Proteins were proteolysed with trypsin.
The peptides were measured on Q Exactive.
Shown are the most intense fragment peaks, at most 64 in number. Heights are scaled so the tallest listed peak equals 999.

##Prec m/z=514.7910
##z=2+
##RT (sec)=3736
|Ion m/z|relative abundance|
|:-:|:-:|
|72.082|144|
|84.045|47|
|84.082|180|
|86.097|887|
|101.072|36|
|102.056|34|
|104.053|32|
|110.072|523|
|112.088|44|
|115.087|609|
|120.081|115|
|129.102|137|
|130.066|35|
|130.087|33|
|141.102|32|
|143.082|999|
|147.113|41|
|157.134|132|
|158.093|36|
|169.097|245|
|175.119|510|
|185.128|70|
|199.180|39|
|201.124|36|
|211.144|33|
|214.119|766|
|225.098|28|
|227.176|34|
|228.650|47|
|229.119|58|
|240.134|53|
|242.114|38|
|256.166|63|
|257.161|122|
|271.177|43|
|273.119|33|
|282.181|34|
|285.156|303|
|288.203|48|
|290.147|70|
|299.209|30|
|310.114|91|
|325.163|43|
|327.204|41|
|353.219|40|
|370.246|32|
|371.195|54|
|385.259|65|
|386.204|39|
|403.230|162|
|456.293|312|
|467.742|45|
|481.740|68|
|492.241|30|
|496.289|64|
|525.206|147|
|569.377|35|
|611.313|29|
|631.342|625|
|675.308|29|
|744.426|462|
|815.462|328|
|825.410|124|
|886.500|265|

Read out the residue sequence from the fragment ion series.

The precursor sits at m/z 514.7910 with charge 2+, so the neutral mass is 1027.567 Da.

We read the y series from the C-terminus, starting from water plus a proton (19.018):
y1 175.119: +156.101 = R
y2 290.147: +115.028 = D
y3 403.230: +113.083 = L/I
y5 631.342: +228.112 = a gap that could be D + L/I, or E + V, or M + P
y6 744.426: +113.084 = L/I
y7 815.462: +71.036 = A
y8 886.500: +71.038 = A
The last y ion falls 142.07 short of MH+, which corresponds to perhaps A + A

b series | from N-terminus | start H+ (1.007):
b2 143.082: +142.075 = perhaps A + A
b3 214.119: +71.037 = A
b4 285.156: +71.037 = A

From these steps alone: [142.075]AAL[228.112]LDR. Any L could be I.

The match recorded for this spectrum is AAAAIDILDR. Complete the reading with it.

AA weighs 142.074, for the gap of 142.075.
DI weighs 228.111, for the gap of 228.112.
The whole peptide comes to 1027.566 Da, against 1027.567 measured.

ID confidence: 99%
Matched peaks: 86.10 (Imm-L/I), 112.09 (Imm-R-NH3), 115.09 (a2), 143.08 (b2), 157.13 (int AI-CO), 158.09 (y1-NH3), 175.12 (y1), 185.13 (int AI), 199.18 (int IL-CO), 201.12 (int ID-CO), 214.12 (b3), 227.18 (int IL), 229.12 (int ID), 256.17 (int AAI), 257.16 (a4), 273.12 (y2-NH3), 285.16 (b4), 290.15 (y2), 327.20 (int AAAI), 371.20 (int AAID), 386.20 (y3-NH3), 403.23 (y3), 631.34 (y5), 744.43 (y6), 815.46 (y7), 886.50 (y8)